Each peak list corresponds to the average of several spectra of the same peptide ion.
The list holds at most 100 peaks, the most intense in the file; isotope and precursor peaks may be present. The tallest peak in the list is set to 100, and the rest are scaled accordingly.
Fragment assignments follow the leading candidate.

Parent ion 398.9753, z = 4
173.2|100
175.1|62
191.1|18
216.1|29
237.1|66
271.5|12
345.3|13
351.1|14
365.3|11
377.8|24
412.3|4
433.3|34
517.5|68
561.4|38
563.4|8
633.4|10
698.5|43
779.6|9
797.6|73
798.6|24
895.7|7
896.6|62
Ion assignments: y2-H2O (216.1); y9³⁺ or b9³⁺ (345.3); y10³⁺ (377.8); y9²⁺ (517.5); y5 (561.4); y6 (698.5); y7-H2O (779.6); y7 (797.6); y7 M+1 (798.6); b8 (895.7); y8 (896.6)
Best hit: FDSLPHVVHILTSK
Confidence: 90%
Formula: C74H117N19O20
Calculated monoisotopic mass: 1591.8722 Da
Matched intensity: 54%
Bond coverage: 6 of 13
Order not fixed by the main ion series: F1-L4, I10-K14

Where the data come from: The sample was taken from Zea mays. Which fragmentation method? HCD. Low-resolution MS/MS; allow 0.5 m/z on fragment masses.